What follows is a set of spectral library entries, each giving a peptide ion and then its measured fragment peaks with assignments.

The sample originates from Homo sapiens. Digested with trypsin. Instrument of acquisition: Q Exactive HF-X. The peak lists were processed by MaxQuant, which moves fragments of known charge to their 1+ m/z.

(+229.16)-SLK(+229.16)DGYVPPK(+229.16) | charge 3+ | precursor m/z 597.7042
{102.055, 18} / {110.071, 66} / {120.081, 11} / {136.076, 15} <Y immonium> / {156.077, 7} /
{173.150, 8} / {175.119, 15} / {213.631, 9} / {230.170, 100} <cleaved tag> / {235.641, 10} /
{248.181, 9} / {249.638, 11} / {361.210, 17} / {376.276, 68} <y_1> / {386.260, 9} /
{415.265, 16} / {473.329, 32} <y_2> / {498.270, 16} / {505.318, 11} / {525.299, 9} /
{529.317, 8} / {545.289, 7} / {546.292, 15} / {549.302, 26} / {570.381, 66} <y_3> /
{627.313, 15} / {799.361, 24} / {803.388, 29} / {902.570, 39} <b_4> / {959.593, 17} <b_5> /
{967.539, 8} / {1066.608, 9} / {1094.661, 51} <a_6> / {1122.656, 61} <b_6> / {1130.720, 10} /
{1193.729, 23} / {1222.727, 23} / {1635.980, 51} / {1792.100, 83} / {1792.998, 23}
Confidence: 99%

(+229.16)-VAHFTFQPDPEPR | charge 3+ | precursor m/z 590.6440
{101.071, 5} <Q immonium> / {110.071, 19} <H immonium> / {112.050, 3} / {120.081, 49} <F immonium> / {152.057, 5} /
{165.102, 3} / {175.119, 9} <y_1> / {212.139, 3} / {213.087, 5} <int PD> / {221.128, 6} <int FT-CO> /
{227.103, 4} <int PE> / {230.170, 9} <cleaved tag> / {231.113, 3} <int FT-H2O> / {249.123, 5} <int FT> / {255.145, 16} <y_2-NH3> /
{272.172, 67} <y_2> / {276.134, 3} <int FQ> / {301.243, 4} <a_1> / {329.238, 11} <b_1> / {372.281, 3} <a_2> /
{376.275, 3} / {400.275, 38} <b_2> / {443.760, 4} / {498.267, 100} <y_4> / {509.340, 27} <a_3> /
{537.335, 89} <b_3> / {656.408, 7} <a_4> / {684.403, 24} <b_4> / {710.346, 11} <y_6> / {739.447, 8} /
{741.424, 8} / {767.440, 50} <b_5-H2O> / {785.450, 34} <b_5> / {821.378, 4} <y_7-NH3> / {887.516, 6} /
{914.508, 5} <b_6-H2O> / {932.517, 5} <b_6> / {985.474, 3} <y_8> / {1060.577, 3} <b_7> / {1086.519, 3} <y_9>
Confidence: 99%

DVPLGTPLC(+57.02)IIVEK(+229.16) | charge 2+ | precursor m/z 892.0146
{110.071, 10} / {136.076, 12} / {175.119, 7} / {183.149, 66} <int PL-CO> / {187.107, 18} <a_2> /
{211.144, 55} <int PL> / {213.083, 22} / {215.103, 8} <b_2> / {230.170, 45} <cleaved tag> / {238.118, 7} /
{245.095, 13} / {246.127, 8} <int LC(+57.02)-CO> / {268.165, 40} <int PLG> / {274.122, 11} <int LC(+57.02)> / {280.165, 11} /
{312.155, 14} <b_3> / {324.188, 14} / {341.218, 12} / {351.202, 34} / {369.213, 37} <int PLGT> /
{371.174, 48} <int PLC(+57.02)> / {376.275, 62} <y_1> / {387.205, 7} <int LC(+57.02)I> / {484.261, 18} <int PLC(+57.02)I> / {505.317, 58} <y_2> /
{561.338, 8} / {597.342, 16} <int PLC(+57.02)II> / {604.386, 81} <y_3> / {616.386, 10} / {679.369, 13} /
{680.371, 20} / {692.380, 10} / {717.470, 75} <y_4> / {793.456, 9} / {830.554, 37} <y_5> /
{990.584, 19} <y_6> / {991.586, 23} <y_6 M+1> / {1103.669, 13} <y_7> / {1200.721, 100} <y_8> / {1358.790, 12} <y_10>
Confidence: 99%

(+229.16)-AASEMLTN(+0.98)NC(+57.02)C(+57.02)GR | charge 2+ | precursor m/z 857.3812
{112.087, 3} <R-NH3 immonium> / {133.043, 4} <C(cam) immonium> / {158.092, 3} <y_1-NH3> / {175.119, 8} <y_1> / {214.473, 3} /
{214.482, 13} / {230.170, 33} <cleaved tag> / {273.211, 10} <a_1> / {301.207, 22} <b_1> / {344.248, 3} <a_2> /
{372.244, 17} <b_2> / {375.144, 5} <y_3-NH3> / {392.171, 3} <y_3> / {402.145, 3} / {459.277, 9} <b_3> /
{560.324, 5} <a_4> / {575.234, 3} / {588.319, 25} <b_4> / {649.217, 10} <y_5-NH3> / {666.244, 100} <y_5> /
{719.359, 27} <b_5> / {735.266, 3} / {763.261, 3} / {781.272, 16} <y_6> / {805.452, 3} /
{812.377, 5} / {832.442, 17} <b_6> / {834.878, 4} / {848.879, 8} / {933.491, 10} <b_7> /
{951.503, 4} / {1048.519, 21} <b_8> / {1126.442, 5} <y_9> / {1343.519, 6} / {1413.553, 7} <y_12> /
{1485.592, 3} / {1556.623, 22} / {1559.635, 14} / {1697.730, 7} / {1714.757, 100}
Confidence: 99%